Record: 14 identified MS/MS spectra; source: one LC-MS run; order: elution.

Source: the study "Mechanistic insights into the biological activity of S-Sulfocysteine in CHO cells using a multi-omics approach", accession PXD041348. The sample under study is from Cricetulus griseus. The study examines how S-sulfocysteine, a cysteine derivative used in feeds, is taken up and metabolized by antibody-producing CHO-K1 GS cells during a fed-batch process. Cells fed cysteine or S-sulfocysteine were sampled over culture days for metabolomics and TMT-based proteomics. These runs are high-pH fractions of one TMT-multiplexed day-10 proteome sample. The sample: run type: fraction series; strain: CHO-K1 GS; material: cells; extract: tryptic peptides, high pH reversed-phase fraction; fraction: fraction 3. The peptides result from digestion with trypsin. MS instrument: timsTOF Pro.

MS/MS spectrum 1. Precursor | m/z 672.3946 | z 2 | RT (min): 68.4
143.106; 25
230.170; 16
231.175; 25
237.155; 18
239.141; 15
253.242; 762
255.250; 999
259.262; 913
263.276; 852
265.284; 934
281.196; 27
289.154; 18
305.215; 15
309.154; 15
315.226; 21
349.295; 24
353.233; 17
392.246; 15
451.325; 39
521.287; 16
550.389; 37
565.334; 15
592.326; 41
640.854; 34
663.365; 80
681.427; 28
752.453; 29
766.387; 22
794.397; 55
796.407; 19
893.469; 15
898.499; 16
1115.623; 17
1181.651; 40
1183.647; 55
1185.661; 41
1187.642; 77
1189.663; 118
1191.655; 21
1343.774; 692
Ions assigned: 451.325 y1 +K[TMTpro]; 550.389 y2 +V; 681.427 y3 +M; 752.453 y4 +A; 392.246 b1 +[TMTpro]-S; 521.287 b2 +E; 592.326 b3 +A; 663.365 b4 +A; 794.397 b5 +M; 893.469 b6 +V; 1343.774 p; 305.215 tag ion
Shortlist: {"[TMTpro]-SEAAMVK[TMTpro]": "good"}
Backbone bonds with an ion: 6 of 6
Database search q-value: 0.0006
Observed mass: 1342.775 Da

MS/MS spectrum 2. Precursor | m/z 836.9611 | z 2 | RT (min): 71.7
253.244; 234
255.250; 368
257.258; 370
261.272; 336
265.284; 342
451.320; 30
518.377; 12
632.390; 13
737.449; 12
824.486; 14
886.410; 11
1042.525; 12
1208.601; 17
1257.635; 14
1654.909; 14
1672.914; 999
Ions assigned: 451.320 y1 +K[TMTpro]; 737.449 y4 +SAQ; 824.486 y5 +S; 632.390 b3 +[TMTpro]-LVD; 1672.914 p
Shortlist: {"[TMTpro]-LVDC[Carbamidomethyl]GSSAQK[TMTpro]": "good"}
Backbone bonds with an ion: 4 of 9
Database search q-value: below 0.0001
Observed mass: 1671.908 Da

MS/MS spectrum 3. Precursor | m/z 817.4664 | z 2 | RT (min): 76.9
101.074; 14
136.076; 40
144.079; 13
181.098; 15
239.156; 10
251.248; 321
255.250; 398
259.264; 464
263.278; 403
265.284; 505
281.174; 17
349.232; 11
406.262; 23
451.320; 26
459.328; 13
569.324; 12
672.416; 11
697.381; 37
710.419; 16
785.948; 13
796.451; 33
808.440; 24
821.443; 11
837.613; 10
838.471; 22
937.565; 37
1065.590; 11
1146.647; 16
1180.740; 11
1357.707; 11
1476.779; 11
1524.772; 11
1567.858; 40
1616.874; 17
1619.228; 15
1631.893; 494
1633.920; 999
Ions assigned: 451.320 y1 +K[TMTpro]; 710.419 y3 +QM; 838.471 y4 +Q; 1065.590 y6 +QV; 406.262 b1 +[TMTpro]-T; 569.324 b2 +Y; 697.381 b3 +Q; 796.451 b4 +V; 821.443 y4-NH3; 1633.920 p; 136.076 Y immonium
Shortlist: {"[TMTpro]-TYQVQQMK[TMTpro]": "good"}
Backbone bonds with an ion: 6 of 7
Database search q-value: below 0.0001
Observed mass: 1632.918 Da

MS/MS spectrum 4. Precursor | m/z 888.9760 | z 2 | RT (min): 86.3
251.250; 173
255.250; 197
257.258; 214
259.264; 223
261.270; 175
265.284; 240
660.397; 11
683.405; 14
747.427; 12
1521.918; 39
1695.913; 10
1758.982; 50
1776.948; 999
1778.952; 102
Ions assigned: 683.405 y3 +MTK[TMTpro]; 660.397 b4; 747.427 b5 +S; 1776.948 p
Shortlist: {"[TMTpro]-GAVQSTMDMTK[TMTpro]": "good"}
Backbone bonds with an ion: 3 of 10
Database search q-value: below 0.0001
Observed mass: 1775.937 Da

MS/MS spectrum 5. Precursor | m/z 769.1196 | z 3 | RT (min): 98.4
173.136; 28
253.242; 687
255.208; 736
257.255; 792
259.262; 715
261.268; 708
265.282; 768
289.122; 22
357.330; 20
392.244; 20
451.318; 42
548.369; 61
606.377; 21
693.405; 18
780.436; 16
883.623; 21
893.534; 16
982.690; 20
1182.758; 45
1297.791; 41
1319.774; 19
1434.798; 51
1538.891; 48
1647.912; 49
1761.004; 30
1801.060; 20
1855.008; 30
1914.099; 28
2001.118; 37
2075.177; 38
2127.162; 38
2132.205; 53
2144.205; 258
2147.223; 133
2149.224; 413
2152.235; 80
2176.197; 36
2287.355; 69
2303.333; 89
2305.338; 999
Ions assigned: 451.318 y1 +K[TMTpro]; 883.623 y2 +K[TMTpro]; 982.690 y3 +V; 1182.758 y5 +AE; 1297.791 y6 +D; 1914.099 y12; 392.244 b1 +[TMTpro]-S; 606.377 b3 +LT; 693.405 b4 +S; 780.436 b5 +S; 893.534 b6 +L; 1855.008 b12; 2305.338 p
Shortlist: {"[TMTpro]-SLTSSLDDAEVK[TMTpro]K[TMTpro]": "good"}
Backbone bonds with an ion: 10 of 12
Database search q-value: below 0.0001
Observed mass: 2304.337 Da

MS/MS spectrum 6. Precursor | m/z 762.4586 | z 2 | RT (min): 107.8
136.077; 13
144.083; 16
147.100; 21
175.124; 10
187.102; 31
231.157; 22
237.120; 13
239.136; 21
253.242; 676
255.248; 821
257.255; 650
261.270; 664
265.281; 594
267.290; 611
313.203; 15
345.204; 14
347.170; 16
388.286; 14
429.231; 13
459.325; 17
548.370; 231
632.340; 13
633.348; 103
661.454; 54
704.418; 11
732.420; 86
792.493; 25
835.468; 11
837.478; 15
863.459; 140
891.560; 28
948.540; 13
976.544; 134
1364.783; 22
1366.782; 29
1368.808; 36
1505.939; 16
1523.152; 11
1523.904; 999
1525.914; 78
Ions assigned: 548.370 y2 +PK[TMTpro]; 661.454 y3 +L; 792.493 y4 +M; 891.560 y5 +V; 633.348 b4; 732.420 b5 +V; 863.459 b6 +M; 976.544 b7 +L; 704.418 a5; 835.468 a6; 948.540 a7; 1523.904 p
Shortlist: {"[TMTpro]-GGVDVMLPK[TMTpro]": "good"}
Backbone bonds with an ion: 4 of 8
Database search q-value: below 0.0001
Observed mass: 1522.903 Da

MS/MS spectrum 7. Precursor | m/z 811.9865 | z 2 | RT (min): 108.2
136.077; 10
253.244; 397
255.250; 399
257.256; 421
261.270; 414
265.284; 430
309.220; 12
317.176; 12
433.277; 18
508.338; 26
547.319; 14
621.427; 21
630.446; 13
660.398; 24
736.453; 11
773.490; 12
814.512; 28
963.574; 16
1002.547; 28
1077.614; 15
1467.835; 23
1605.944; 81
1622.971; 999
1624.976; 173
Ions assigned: 508.338 y2 +GK[TMTpro]; 621.427 y3 +L; 736.453 y4 +D; 963.574 y6 +LN; 1077.614 y7 +N; 433.277 b1 +[TMTpro]-Q; 660.398 b3 +IN; 773.490 b4 +L; 1002.547 b6 +ND; 1622.971 p
Shortlist: {"[TMTpro]-QINLNDLGK[TMTpro]": "good"}
Backbone bonds with an ion: 7 of 8
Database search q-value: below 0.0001
Observed mass: 1621.958 Da

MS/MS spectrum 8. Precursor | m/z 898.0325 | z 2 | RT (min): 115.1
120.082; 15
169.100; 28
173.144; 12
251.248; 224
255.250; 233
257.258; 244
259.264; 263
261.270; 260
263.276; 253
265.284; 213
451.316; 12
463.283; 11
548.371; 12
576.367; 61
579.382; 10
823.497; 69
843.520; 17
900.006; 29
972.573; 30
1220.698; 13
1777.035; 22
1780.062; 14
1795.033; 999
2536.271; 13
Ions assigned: 451.316 y1 +K[TMTpro]; 579.382 y2 +Q; 823.497 y4 +PF; 463.283 b2 +[TMTpro]-GT; 576.367 b3 +L; 843.520 b6 +PAV; 972.573 b7 +E; 548.371 a3; 120.082 F immonium
Shortlist: {"[TMTpro]-GTLPAVEPFQK[TMTpro]": "good"}
Backbone bonds with an ion: 6 of 10
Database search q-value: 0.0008
Observed mass: 1794.050 Da

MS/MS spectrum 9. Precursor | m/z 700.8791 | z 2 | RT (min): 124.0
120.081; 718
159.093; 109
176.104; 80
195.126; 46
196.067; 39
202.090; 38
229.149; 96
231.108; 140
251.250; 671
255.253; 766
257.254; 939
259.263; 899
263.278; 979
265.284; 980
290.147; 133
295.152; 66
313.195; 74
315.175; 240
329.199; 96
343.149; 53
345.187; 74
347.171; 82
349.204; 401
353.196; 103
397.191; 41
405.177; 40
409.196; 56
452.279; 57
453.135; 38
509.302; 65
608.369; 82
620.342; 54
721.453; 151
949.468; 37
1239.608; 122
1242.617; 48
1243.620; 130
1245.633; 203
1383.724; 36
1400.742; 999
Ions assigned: 290.147 y2 +DR; 397.191 y6++; 949.468 y8 +GV; 452.279 b1 +[TMTpro]-F; 509.302 b2 +G; 608.369 b3 +V; 721.453 b4 +L; 1400.742 p; 120.081 F immonium
Shortlist: {"[TMTpro]-FGVLFQDDR": "good"}
Backbone bonds with an ion: 5 of 8
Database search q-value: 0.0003
Observed mass: 1399.744 Da

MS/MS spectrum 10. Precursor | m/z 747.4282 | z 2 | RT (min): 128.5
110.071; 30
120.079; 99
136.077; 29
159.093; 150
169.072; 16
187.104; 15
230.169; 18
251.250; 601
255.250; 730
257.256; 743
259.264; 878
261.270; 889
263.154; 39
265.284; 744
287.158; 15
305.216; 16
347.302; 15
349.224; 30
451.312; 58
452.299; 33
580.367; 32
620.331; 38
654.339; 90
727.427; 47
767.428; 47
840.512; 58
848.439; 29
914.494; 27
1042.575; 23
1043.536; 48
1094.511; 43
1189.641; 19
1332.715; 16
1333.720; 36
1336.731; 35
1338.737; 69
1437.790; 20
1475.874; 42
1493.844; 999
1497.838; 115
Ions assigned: 451.312 y1 +K[TMTpro]; 580.367 y2 +E; 727.427 y3 +F; 840.512 y4 +L; 1042.575 y6 +SD; 654.339 b3 +[TMTpro]-FSD; 767.428 b4 +L; 914.494 b5 +F; 1043.536 b6 +E; 1493.844 p; 120.079 F immonium; 305.216 tag ion
Shortlist: {"[TMTpro]-FSDLFEK[TMTpro]": "good"}
Backbone bonds with an ion: 5 of 6
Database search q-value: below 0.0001
Observed mass: 1492.842 Da

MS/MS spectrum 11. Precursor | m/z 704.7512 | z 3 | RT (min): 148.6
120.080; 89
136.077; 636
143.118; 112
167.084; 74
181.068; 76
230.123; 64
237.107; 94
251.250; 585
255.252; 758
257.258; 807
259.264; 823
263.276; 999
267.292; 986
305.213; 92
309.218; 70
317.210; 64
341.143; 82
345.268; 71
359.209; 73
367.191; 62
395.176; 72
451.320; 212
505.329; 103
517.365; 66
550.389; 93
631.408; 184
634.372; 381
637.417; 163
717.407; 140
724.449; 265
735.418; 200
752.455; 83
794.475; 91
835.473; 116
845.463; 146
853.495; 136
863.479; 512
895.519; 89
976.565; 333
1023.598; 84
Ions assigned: 451.320 y1 +K[TMTpro]; 550.389 y2 +V; 637.417 y3 +S; 724.449 y4 +S; 853.495 y5 +E; 1023.598 y7 +GL; 505.329 b2 +[TMTpro]-SL; 634.372 b3 +E; 735.418 b4 +T; 863.479 b5 +Q; 976.565 b6 +L; 835.473 y5-H2O; 717.407 b4-H2O; 845.463 b5-H2O; 305.213 tag ion
Shortlist: {"[TMTpro]-SLETQLLGLESSVK[TMTpro]": "firm"}
Backbone bonds with an ion: 11 of 13
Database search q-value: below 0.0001
Observed mass: 2111.232 Da

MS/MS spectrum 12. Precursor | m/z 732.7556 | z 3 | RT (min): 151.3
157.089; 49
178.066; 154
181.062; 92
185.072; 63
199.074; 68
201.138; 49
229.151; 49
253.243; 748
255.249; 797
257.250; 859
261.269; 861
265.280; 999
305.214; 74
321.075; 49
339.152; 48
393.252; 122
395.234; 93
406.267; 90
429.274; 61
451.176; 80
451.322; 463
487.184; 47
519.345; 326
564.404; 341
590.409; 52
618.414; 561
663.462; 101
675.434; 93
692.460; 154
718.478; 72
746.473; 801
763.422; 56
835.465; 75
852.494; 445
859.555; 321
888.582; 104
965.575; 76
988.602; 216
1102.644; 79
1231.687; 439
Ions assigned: 451.322 y1 +K[TMTpro]; 564.404 y2 +I; 692.460 y3 +Q; 852.494 y4 +C[Carbamidomethyl]; 965.575 y5 +I; 406.267 b1 +[TMTpro]-T; 519.345 b2 +I; 618.414 b3 +V; 746.473 b4 +Q; 859.555 b5 +L; 988.602 b6 +E; 1102.644 b7 +N; 1231.687 b8 +E; 675.434 y3-NH3; 835.465 y4-NH3; 718.478 a4; 305.214 tag ion
Shortlist: {"[TMTpro]-TIVQLENEIC[Carbamidomethyl]QIK[TMTpro]": "firm"}
Backbone bonds with an ion: 12 of 12
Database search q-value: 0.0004
Observed mass: 2195.245 Da

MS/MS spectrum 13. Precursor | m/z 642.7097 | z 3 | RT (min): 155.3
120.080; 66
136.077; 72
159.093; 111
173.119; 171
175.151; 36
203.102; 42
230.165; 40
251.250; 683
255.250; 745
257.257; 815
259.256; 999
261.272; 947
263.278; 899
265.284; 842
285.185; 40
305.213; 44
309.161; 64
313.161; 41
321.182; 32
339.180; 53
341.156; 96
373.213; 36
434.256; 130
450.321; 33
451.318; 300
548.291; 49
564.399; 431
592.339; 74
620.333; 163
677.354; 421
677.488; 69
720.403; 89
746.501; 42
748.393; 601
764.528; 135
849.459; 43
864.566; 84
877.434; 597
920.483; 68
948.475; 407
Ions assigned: 451.318 y1 +K[TMTpro]; 564.399 y2 +I; 677.488 y3 +L; 764.528 y4 +S; 434.256 b1 +[TMTpro]-E; 620.333 b2 +W; 677.354 b3 +G; 748.393 b4 +A; 877.434 b5 +E; 948.475 b6 +A; 746.501 y4-H2O; 592.339 a2; 920.483 a6; 159.093 W immonium; 305.213 tag ion
Shortlist: {"[TMTpro]-EWGAEALTSLIK[TMTpro]": "firm"}
Backbone bonds with an ion: 10 of 11
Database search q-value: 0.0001
Observed mass: 1925.107 Da

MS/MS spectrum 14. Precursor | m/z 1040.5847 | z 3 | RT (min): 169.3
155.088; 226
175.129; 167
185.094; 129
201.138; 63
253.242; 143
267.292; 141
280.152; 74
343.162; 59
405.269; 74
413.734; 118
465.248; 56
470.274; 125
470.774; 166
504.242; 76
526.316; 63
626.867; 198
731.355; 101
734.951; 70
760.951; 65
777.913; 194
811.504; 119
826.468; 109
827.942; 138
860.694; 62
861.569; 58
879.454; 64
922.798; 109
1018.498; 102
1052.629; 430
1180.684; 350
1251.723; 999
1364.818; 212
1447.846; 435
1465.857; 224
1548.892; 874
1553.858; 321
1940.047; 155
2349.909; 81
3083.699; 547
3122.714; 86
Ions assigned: 504.242 y4; 731.355 y6 +VQ; 1553.858 y15; 827.942 y16++ +T; 1940.047 y19 +ALT; 826.468 b5; 1052.629 b7 +LL; 1180.684 b8 +Q; 1251.723 b9 +A; 1364.818 b10 +L; 1465.857 b11 +T; 1447.846 b11-H2O; 1548.892 b12-H2O
Shortlist: {"[TMTpro]-TPPPELLQALTTPGGLGQLTVVQEEAR": "good"}
Backbone bonds with an ion: 9 of 26
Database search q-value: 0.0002
Observed mass: 3118.732 Da